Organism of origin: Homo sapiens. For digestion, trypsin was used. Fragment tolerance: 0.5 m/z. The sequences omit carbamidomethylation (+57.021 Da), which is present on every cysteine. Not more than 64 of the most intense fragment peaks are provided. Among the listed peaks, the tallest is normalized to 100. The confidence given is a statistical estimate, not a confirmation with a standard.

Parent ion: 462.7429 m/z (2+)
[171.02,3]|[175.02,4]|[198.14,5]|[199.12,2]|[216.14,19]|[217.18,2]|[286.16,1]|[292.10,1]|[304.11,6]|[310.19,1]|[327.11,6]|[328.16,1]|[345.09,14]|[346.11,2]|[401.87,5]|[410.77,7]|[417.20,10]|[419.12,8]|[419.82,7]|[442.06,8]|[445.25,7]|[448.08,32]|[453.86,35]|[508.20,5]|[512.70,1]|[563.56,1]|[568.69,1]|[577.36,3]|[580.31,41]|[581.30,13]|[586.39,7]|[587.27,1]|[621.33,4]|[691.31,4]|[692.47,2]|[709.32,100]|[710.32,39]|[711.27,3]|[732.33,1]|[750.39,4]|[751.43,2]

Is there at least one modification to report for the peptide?
No.

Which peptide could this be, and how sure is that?
1. SKEYIER | 0.95

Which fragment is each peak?
175.02 y1 | 198.14 b2-H2O | 216.14 b2 | 304.11 y2 | 327.11 b3-H2O | 345.09 b3 | 417.20 y3 | 419.12 y6^2+ | 453.86 precursor-H2O^2+ | 508.20 b4 | 580.31 y4 | 581.30 y4 isotope | 621.33 b5 | 691.31 y5-H2O | 692.47 y5-H2O isotope | 709.32 y5 | 710.32 y5 isotope | 732.33 b6-H2O | 750.39 b6 | 751.43 b6 isotope

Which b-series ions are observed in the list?
b2, b3, b4, b5 and b6.